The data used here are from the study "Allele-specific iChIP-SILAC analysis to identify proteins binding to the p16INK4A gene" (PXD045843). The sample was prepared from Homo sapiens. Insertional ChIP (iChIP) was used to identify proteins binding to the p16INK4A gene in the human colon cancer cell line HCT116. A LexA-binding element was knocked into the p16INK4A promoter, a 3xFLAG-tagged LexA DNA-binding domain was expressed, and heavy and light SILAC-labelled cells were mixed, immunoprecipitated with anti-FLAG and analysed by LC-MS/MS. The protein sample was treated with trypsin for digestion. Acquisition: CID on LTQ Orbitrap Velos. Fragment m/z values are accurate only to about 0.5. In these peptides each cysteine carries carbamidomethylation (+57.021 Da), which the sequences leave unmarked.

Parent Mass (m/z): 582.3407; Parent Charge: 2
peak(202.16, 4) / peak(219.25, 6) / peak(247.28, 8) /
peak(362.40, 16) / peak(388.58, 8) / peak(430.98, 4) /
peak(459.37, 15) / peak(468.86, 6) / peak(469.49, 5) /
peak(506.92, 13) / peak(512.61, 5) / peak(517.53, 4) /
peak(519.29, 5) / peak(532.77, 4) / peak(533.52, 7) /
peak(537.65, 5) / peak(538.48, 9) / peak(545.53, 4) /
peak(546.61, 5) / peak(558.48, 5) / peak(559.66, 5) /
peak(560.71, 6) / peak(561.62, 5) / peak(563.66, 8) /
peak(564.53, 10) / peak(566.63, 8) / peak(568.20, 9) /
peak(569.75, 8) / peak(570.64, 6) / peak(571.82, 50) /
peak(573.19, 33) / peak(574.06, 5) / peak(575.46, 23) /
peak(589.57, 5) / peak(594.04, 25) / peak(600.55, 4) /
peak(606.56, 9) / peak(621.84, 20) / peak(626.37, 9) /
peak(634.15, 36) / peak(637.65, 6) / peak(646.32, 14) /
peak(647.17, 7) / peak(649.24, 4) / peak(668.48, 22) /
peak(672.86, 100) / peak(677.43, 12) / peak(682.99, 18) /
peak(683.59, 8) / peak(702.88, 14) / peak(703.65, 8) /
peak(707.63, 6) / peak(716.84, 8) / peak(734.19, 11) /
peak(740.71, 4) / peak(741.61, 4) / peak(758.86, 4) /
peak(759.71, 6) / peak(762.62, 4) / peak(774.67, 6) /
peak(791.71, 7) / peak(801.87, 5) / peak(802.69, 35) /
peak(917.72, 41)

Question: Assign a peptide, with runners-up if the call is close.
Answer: VFDPVPVGVTK[+6.0201]
Certainty: good

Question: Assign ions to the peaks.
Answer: 606.56 = y6, 802.69 = y8, 917.72 = y9, 247.28 = b2, 362.40 = b3, 459.37 = b4, 558.48 = b5, 589.57 = y6-NH3, 219.25 = a2, 573.19 = precursor-H2O++